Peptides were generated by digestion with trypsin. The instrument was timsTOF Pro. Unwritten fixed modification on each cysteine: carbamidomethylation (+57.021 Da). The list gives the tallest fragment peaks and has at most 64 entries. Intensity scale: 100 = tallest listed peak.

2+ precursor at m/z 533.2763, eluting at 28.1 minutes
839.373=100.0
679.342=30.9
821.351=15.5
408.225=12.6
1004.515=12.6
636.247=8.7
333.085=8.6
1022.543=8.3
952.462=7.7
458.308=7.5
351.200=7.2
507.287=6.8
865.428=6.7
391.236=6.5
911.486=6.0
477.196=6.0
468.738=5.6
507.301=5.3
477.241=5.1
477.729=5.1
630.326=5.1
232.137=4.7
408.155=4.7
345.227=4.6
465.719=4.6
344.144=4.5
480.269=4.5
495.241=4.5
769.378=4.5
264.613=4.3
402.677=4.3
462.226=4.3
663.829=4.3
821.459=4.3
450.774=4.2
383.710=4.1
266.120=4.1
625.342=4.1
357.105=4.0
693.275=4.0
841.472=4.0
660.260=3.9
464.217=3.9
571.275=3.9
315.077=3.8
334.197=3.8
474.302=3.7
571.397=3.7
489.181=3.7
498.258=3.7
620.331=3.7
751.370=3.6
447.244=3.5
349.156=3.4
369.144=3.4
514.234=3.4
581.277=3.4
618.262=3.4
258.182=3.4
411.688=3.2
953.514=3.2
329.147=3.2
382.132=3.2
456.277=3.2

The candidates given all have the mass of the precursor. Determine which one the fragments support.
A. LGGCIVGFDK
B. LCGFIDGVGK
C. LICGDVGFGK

Choice C, LICGDVGFGK. Matched fragment ions of the b and y series: 1 for A, 1 for B and 6 for C.

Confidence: 99%
Annotation: 351.20 y3; 408.23 y4; 507.29 y5; 679.34 y7; 839.37 y8; 952.46 y9; 821.35 y8-H2O; 329.15 internal GDVG; 333.09 internal CGD